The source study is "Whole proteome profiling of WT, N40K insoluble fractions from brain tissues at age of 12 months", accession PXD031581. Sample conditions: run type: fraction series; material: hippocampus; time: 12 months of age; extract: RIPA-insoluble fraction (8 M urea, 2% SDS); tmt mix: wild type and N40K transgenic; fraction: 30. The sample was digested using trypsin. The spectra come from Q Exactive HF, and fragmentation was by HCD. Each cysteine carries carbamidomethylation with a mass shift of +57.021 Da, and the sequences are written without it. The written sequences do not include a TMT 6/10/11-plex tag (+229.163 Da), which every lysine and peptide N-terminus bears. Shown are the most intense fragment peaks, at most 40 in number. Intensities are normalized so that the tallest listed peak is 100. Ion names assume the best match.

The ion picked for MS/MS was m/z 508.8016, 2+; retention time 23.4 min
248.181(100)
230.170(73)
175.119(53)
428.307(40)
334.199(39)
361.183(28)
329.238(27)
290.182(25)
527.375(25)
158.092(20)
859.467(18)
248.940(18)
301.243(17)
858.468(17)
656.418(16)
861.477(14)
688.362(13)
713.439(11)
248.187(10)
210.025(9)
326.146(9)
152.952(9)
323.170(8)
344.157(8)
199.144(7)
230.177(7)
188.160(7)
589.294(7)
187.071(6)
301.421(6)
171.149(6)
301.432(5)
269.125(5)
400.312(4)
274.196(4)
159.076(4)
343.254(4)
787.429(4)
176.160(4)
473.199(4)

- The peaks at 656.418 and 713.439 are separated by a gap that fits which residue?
  With a residue mass of 57.021, glycine (G) matches the gap of 57.021.

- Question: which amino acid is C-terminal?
  R (arginine).

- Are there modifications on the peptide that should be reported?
  None.

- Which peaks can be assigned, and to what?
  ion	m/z
y_1-NH3	158.092
y_1	175.119
intact tag	230.170
a_1	301.243
b_1	329.238
y_3-NH3	344.157
y_3	361.183
a_2	400.312
b_2	428.307
y_4-NH3	473.199
b_3	527.375
y_5	589.294
b_4	656.418
y_6	688.362
b_5	713.439

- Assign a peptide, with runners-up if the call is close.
  1) VVVEGER (99%)

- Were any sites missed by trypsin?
  No, none.

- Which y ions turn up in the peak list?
  y1, y3, y5 and y6.

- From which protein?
  Trinucleotide repeat-containing gene 18 protein (Tnrc18, Q80WC3), residues 2121 to 2127.

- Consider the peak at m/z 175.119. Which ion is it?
  m/z 175.119 is due to y_1, that is, the last residue (R), charge 1+.